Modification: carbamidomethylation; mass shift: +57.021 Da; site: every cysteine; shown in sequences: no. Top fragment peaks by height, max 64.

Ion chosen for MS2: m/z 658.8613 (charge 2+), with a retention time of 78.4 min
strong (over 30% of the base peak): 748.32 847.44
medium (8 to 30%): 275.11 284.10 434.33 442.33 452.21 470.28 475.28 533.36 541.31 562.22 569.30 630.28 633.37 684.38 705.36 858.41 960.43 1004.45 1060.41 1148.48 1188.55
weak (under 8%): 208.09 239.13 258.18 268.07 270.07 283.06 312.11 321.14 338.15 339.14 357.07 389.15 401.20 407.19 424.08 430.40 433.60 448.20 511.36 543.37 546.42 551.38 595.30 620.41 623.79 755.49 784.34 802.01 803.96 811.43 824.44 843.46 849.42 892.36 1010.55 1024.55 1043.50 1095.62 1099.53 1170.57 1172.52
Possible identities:
- APSTLVDASSIQK, high, 99%
PTMs: none
Calculated monoisotopic mass: 1315.6983 Da
Precursor error: +7.4 ppm
Bond coverage: 9 of 12
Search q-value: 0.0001
Interpreted peaks: 239.13 b(3)-17, 258.18 y(2)-17, 275.11 y(2), 339.14 b(4)-18, 357.07 b(4), 442.33 a(5), 452.21 b(5)-18, 470.28 b(5), 475.28 y(4), 541.31 a(6), 551.38 b(6)-18, 562.22 y(5), 569.30 b(6), 633.37 y(6), 684.38 b(7), 748.32 y(7), 755.49 b(8), 824.44 b(9)-18, 847.44 y(8), 960.43 y(9), 1024.55 b(11)-18, 1043.50 y(10)-18, 1148.48 y(11), 1170.57 b(12)

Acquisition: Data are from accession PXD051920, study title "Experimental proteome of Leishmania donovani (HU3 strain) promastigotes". Organism: Leishmania donovani. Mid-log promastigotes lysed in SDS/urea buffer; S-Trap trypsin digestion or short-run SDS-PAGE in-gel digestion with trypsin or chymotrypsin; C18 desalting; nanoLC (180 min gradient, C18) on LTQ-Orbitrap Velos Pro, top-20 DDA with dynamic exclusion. The sample: strain: HU3; material: promastigote cells; time: mid-logarithmic growth phase; medium: RPMI with 10% fetal bovine serum and hemin. Proteins were proteolysed with trypsin. Instrument of acquisition: LTQ Orbitrap Velos. MS2 resolution: low (0.5 m/z tolerance).